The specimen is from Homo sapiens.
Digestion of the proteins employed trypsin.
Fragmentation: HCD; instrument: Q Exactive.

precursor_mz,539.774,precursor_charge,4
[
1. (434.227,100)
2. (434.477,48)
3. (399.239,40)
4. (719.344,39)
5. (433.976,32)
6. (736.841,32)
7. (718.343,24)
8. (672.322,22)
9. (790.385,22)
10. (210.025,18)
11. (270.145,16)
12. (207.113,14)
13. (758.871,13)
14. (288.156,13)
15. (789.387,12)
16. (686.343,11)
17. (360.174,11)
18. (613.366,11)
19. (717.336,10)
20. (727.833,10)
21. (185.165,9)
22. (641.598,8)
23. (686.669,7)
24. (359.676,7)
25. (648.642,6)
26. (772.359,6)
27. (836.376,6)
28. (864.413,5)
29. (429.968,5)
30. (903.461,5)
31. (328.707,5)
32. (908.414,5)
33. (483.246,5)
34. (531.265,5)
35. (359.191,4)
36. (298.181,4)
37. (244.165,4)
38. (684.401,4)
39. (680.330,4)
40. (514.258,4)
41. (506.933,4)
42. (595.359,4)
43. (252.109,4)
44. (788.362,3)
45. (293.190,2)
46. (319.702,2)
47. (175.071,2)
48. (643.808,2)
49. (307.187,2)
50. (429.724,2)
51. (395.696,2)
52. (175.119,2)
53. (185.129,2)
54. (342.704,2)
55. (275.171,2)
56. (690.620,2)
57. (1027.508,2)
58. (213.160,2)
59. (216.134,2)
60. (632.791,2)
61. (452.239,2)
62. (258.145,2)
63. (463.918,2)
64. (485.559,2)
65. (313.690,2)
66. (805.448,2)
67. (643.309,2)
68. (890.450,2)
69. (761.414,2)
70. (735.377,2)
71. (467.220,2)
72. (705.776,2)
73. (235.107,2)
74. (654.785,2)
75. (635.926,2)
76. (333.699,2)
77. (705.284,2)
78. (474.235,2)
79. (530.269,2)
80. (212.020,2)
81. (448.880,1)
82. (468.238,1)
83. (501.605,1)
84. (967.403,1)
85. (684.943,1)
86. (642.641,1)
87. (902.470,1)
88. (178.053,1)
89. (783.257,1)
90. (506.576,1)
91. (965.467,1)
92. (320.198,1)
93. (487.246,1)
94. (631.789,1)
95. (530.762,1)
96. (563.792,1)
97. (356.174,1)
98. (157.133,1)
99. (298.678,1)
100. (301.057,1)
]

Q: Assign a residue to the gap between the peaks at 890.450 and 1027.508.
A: The gap equals 137.058 and corresponds to histidine (H), which has a residue mass of 137.059.

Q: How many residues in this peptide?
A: It has 19 residues.

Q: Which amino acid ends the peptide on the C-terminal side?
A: Residue: lysine (K).

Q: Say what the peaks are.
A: y2 +QK = 275.171, y6 = 761.414, y7 +E = 890.450, y8 +H = 1027.508, y8^2 = 514.258, y9^2 +V = 563.792, y10^2 +C[Carbamidomethyl] = 643.808, y11^2 +G = 672.322, y12^2 +E = 736.841, y13^2 +A = 772.359, y16^2 +GNT = 908.414, y17^3 +K = 648.642, y18^3 +L = 686.343, b2 +VL = 213.160, b6 = 613.366, b6^2 = 307.187, b7 +A = 684.401, b7^2 = 342.704, y2-NH3 = 258.145, y12-H2O^2 = 727.833, b6-H2O = 595.359, b6-H2O^2 = 298.181, b6-NH3^2 = 298.678, b7-H2O^2 = 333.699, a2 = 185.165, int. VHET = 467.220, int. TQEK = 487.246

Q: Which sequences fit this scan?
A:
1) VLKGNTAEGC[Carbamidomethyl]VHETQEKQK: firm, 99%

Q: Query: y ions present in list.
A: y2, y6, y7, y8, y9, y10, y11, y12, y13, y16, y17 and y18.

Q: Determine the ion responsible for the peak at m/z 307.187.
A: m/z 307.187 represents b6^2, namely the first 6 residues (VLKGNT), charge 2+.

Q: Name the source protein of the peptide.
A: Myb-binding protein 1A (MYBBP1A, Q9BQG0), residues 933 to 951.

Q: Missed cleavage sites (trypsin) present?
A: Cleavage did not occur after K3 and K17; the total is 2.